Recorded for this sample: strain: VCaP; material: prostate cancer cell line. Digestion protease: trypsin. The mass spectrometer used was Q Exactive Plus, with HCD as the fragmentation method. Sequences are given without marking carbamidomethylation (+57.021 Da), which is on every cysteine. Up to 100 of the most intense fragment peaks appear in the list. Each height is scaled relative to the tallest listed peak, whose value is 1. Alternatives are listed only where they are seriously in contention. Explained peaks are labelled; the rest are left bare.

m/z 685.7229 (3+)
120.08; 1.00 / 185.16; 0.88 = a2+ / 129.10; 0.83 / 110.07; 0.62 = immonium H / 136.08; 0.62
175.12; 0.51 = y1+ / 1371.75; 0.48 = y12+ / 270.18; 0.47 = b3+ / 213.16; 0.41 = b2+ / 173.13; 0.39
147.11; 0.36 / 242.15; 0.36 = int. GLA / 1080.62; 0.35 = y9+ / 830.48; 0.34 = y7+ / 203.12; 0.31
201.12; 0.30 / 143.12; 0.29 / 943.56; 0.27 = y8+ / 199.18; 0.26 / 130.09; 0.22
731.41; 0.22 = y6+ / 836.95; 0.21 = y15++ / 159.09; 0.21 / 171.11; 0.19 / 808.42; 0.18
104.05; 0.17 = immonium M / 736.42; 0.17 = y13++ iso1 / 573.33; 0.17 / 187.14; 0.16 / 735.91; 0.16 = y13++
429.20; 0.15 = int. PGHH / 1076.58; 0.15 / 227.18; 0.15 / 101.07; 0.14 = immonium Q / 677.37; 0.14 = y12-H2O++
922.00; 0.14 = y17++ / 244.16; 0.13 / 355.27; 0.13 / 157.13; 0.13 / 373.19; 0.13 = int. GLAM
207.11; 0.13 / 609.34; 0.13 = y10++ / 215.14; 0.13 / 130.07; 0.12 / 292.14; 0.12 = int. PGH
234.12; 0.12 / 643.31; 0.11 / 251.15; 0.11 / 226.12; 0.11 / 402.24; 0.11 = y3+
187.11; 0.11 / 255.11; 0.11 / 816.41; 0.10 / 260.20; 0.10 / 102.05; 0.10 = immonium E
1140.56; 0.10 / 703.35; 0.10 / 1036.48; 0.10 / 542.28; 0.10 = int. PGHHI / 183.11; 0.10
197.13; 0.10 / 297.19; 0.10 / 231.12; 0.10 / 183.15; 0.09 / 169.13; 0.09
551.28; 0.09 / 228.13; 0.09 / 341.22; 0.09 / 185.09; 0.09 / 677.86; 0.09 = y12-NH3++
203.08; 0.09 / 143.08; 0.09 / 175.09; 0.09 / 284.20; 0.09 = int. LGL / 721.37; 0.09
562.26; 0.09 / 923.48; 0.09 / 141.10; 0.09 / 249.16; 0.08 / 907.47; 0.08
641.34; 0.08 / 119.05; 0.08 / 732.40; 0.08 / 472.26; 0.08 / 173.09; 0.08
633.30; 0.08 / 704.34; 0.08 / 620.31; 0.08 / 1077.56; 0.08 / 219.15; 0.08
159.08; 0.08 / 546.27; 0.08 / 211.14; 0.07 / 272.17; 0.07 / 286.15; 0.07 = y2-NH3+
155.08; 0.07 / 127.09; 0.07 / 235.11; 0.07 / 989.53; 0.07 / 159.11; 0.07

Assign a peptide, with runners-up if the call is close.
VLGLAMVPGHHIVSIEVQR
Est. probability: 99%
Lower-ranked matches: n/a

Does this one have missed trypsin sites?
No missed sites.

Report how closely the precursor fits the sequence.
The mass error is +0.5 ppm, as the calculated m/z is 685.7226.

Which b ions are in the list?
b2 and b3.

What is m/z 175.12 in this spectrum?
Ion y1+ is the peak at m/z 175.12: the last residue (R), charge 1+.